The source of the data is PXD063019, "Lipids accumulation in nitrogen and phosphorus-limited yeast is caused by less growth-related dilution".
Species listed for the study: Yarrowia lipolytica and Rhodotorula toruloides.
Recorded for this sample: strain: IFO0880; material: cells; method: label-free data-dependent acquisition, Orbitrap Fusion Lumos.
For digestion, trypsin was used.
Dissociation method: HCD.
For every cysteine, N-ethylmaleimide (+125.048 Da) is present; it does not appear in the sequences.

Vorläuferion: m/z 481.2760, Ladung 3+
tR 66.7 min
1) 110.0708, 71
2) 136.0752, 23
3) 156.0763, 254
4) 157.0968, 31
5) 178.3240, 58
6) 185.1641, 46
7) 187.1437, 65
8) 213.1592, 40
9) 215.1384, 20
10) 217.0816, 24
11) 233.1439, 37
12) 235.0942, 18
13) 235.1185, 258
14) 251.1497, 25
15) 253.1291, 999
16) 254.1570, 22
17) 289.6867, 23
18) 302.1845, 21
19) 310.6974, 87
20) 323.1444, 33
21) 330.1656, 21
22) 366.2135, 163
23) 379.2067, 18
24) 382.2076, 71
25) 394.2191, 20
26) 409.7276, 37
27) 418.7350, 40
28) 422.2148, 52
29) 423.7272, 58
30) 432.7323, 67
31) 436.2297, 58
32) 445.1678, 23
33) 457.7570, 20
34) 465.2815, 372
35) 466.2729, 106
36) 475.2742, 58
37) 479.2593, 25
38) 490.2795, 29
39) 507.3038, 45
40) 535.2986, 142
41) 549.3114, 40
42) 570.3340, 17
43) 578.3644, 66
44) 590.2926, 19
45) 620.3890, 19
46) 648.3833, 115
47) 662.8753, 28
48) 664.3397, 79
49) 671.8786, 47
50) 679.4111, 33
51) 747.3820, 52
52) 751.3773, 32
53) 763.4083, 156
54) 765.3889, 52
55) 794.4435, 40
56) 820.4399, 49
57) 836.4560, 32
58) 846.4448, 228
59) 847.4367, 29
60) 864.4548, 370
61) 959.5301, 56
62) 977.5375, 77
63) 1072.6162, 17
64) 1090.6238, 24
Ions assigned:
- 110.0708: immonium H
- 156.0763: y1+
- 157.0968: b2+
- 185.1641: int. IV-CO
- 187.1437: int. TI-CO
- 213.1592: int. IV
- 215.1384: int. TI
- 217.0816: int. DT
- 233.1439: y4++
- 235.1185: y2-H2O+
- 251.1497: int. HL
- 253.1291: y2+
- 289.6867: y5++
- 323.1444: int. GQH
- 330.1656: int. IDT
- 366.2135: y3+
- 379.2067: int. QHL
- 382.2076: b7++
- 394.2191: a4+
- 422.2148: b4+
- 423.7272: b8-H2O++
- 432.7323: b8++
- 436.2297: int. GQHL
- 465.2815: y4+
- 475.2742: precursor-H2O+++
- 479.2593: int. HLID
- 507.3038: a5+
- 535.2986: b5+
- 570.3340: y10-H2O++
- 578.3644: y5+
- 620.3890: a6+
- 648.3833: b6+
- 662.8753: y12-H2O++
- 671.8786: y12++
- 679.4111: y6+
- 763.4083: b7+
- 794.4435: y7+
- 836.4560: a8+
- 846.4448: b8-H2O+
- 847.4367: b8-NH3+
- 864.4548: b8+
- 959.5301: b9-H2O+
- 977.5375: b9+
Top candidate: VGQHLIDTIVLPH
Confidence: secure, 99%
Alternatives: n/a
PTMs: none
Monoisotopic mass: 1440.8089 Da
Error: -1.9 ppm
Share of listed intensity explained: 84%
Cleavages seen: 11 of 12
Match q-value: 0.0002
Neutral mass: 1440.806 Da
Specificity: one end was not made by the enzyme
Residues the ladder does not order: Q3-H4